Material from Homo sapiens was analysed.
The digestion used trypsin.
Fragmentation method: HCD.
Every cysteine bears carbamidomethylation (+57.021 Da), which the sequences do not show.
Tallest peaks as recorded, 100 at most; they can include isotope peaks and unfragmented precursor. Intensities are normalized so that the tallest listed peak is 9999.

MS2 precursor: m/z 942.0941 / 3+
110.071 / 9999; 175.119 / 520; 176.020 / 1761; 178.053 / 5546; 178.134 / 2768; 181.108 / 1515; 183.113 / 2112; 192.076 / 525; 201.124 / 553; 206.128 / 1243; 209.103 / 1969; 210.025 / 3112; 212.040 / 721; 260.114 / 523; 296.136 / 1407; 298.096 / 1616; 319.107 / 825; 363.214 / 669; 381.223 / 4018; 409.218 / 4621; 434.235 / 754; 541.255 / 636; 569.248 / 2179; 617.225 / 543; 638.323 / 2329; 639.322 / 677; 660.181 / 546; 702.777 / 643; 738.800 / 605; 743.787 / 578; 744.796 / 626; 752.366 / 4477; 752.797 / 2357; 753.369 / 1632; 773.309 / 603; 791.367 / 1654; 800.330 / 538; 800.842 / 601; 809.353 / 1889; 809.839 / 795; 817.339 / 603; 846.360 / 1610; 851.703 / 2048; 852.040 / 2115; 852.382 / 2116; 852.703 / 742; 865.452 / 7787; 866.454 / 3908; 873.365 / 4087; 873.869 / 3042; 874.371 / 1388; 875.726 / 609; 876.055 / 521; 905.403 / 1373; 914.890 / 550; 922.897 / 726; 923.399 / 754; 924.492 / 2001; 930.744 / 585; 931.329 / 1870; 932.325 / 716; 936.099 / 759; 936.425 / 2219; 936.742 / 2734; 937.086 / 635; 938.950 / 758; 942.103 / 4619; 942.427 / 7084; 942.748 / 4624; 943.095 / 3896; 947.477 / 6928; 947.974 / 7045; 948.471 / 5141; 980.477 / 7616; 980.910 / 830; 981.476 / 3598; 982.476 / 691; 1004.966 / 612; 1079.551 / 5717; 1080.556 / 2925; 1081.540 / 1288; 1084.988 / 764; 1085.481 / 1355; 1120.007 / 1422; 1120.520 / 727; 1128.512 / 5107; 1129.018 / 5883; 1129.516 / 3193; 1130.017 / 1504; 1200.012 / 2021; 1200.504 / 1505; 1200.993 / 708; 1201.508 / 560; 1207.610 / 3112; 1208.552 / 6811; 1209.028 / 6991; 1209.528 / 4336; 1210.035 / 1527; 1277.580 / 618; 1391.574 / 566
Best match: LSAHCSCDSRDNTLQVDINGFTTGR
Match confidence: near certain, 99%
Not ruled out: n/a
Modified residues: only the fixed ones
Molecular formula: C113H182N38O43S2
Monoisotopic mass: 2823.2664 Da
Share of listed intensity explained: 67%
Backbone bonds with an ion: 15 of 24
From protein: Transforming growth factor beta-1 proprotein (TGFB1, P01137)
Order taken from the database: L1-S2, C7-D8, S9-T13, G20-F21, T22-G24
Peak labels: 110.071 imm(H), 175.119 y1, 181.108 internal AH-CO, 183.113 b2-H2O, 201.124 b2, 209.103 internal AH, 296.136 internal SAH, 298.096 internal HC, 381.223 a4, 409.218 b4, 434.235 y4, 541.255 a5, 569.248 b5, 638.323 y6, 639.322 y6 isotope, 743.787 b13-H2O^2, 752.366 y7, 752.797 b13^2, 753.369 y7 isotope, 800.330 b14-H2O^2, 809.353 b14^2, 851.703 y22^3, 852.040 y22^3 isotope, 852.382 y22^3 2nd isotope, 865.452 y8, 866.454 y8 isotope, 873.365 b15^2, 873.869 b15^2 isotope, 874.371 b15^2 2nd isotope, 922.897 b16^2, 923.399 b16^2 isotope, 931.329 b8, 932.325 b8 isotope, 936.099 precursor-H2O^3, 936.425 precursor-NH3^3, 938.950 y17-NH3^2, 947.477 y17^2, 947.974 y17^2 isotope, 948.471 y17^2 2nd isotope, 980.477 y9, 981.476 y9 isotope, 982.476 y9 2nd isotope, 1079.551 y10, 1080.556 y10 isotope, 1084.988 y19^2, 1085.481 b19-NH3^2, 1120.007 y20-NH3^2, 1128.512 y20^2, 1129.018 y20^2 isotope, 1129.516 y20^2 2nd isotope, 1130.017 y20^2 3rd isotope, 1200.012 y21-NH3^2, 1200.504 y21-NH3^2 isotope, 1207.610 y11, 1208.552 y21^2